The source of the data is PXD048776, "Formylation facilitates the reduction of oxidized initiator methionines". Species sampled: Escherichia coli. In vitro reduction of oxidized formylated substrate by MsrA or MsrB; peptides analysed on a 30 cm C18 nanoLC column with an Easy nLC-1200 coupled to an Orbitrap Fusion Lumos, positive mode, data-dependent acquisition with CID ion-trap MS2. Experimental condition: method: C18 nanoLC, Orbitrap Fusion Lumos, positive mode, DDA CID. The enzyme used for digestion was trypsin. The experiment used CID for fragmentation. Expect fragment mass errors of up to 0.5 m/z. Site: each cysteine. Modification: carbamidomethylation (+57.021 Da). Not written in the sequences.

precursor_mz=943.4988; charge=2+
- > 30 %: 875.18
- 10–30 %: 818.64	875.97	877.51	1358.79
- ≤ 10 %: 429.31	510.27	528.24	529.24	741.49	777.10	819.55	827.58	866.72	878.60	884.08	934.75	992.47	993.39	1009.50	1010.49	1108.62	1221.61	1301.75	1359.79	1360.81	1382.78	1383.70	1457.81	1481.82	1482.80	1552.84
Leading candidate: GIEEVGPNNVPYIVATIT, 90%
Mods: none
Matched intensity: 33%
Bonds covered: 5 of 17
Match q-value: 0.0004
From protein: Tryptophanase (tnaA, Q8XB34)
Taxon: Escherichia coli
Precursor neutral mass: 1884.983 Da
Peptide ends: one end was not made by the enzyme
Annotation:
- b5-H2O, 510.27
- b5, 528.24
- b5 isotope, 529.24
- y8, 877.51
- y8 isotope, 878.60
- parent-H2O++, 934.75
- b10-NH3, 992.47
- b10-NH3 isotope, 993.39
- b10, 1009.50
- b10 isotope, 1010.49
- y13, 1358.79
- y13 isotope, 1359.79
- b13, 1382.78
- b13 isotope, 1383.70
- b14, 1481.82
- b14 isotope, 1482.80
- b15, 1552.84